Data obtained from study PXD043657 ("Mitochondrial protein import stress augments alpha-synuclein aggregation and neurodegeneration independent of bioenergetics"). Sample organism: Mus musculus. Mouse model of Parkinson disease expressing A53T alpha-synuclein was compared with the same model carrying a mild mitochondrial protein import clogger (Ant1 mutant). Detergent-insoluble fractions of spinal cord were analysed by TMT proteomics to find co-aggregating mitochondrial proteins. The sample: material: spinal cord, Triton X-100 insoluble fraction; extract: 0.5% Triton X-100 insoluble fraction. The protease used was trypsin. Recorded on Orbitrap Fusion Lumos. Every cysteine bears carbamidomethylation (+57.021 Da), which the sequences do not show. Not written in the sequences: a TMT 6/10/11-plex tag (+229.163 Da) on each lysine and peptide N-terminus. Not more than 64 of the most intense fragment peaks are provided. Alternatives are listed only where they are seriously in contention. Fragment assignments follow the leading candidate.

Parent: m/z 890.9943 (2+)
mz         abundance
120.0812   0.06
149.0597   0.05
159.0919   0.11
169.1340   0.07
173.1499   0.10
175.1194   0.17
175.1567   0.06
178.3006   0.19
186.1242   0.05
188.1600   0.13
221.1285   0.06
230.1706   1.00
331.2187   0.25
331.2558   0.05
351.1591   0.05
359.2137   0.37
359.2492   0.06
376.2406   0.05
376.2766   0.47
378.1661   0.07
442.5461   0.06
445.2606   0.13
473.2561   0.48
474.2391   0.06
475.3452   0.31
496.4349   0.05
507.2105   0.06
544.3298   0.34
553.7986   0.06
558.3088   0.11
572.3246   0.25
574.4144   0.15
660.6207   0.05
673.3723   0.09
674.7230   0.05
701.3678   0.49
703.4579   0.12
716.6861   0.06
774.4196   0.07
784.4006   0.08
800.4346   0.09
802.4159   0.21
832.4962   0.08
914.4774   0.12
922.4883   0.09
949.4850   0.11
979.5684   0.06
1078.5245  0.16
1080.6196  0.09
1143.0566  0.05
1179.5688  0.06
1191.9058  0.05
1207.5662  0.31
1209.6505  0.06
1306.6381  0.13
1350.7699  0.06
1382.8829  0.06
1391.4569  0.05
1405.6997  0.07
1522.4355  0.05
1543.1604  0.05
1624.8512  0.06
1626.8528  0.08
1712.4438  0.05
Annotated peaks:
230.1706 cleaved tag
701.3678 b4
473.2561 b2
376.2766 y1
359.2137 b1
544.3298 a3
475.3452 y2
1207.5662 b8
331.2187 a1
572.3246 b3
802.4159 b5
1078.5245 b7
574.4144 y3
1306.6381 b9
445.2606 a2
703.4579 y4
949.4850 b6
1080.6196 y7
673.3723 a4
832.4962 y5
784.4006 b5-18
774.4196 a5
378.1661 int ETF
1405.6997 b10
1209.6505 y8
507.2105 int ETFE
1179.5688 a8
120.0812 imm(F)
359.2492 y1-17
979.5684 y6
Interpretation: ENVETFEEVVK 99%
Monoisotopic mass: 1779.9660 Da; Mass error: +4.5 ppm; Backbone bonds with an ion: 10 of 10; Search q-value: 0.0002; Source protein: Hamartin (Tsc1, Q9EP53); Residues: 211-221